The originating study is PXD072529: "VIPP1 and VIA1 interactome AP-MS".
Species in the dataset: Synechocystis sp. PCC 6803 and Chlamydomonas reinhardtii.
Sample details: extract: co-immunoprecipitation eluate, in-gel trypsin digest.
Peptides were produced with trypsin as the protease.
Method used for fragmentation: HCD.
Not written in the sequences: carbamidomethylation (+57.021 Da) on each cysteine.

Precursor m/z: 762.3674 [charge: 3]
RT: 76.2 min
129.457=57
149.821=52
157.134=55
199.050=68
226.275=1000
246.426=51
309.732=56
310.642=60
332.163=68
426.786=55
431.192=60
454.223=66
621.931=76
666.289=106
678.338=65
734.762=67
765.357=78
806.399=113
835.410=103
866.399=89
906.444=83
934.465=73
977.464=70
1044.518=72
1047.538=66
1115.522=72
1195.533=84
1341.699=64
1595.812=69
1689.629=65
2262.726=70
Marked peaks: 666.289 y(5), 765.357 y(6) +V, 866.399 y(7) +T, 1195.533 y(10) +SNQ, 332.163 b(3) +LAM(+15.99), 835.410 b(8), 906.444 b(9) +A, 977.464 b(10) +A, 157.134 a(2)
ID: LAM(+15.99)SPFTAAAISNQTVQESM(+15.99)R (high)
Formula: C95H157N27O34S2
Error: -1.0 ppm
Backbone bonds with an ion: 8 of 20
Protein match: 2-oxoglutarate dehydrogenase, mitochondrial (CHLRE_12g537200v5, A0A2K3D581)
Position in protein: 109-129
Taxon: Chlamydomonas reinhardtii
Precursor neutral mass: 2284.080 Da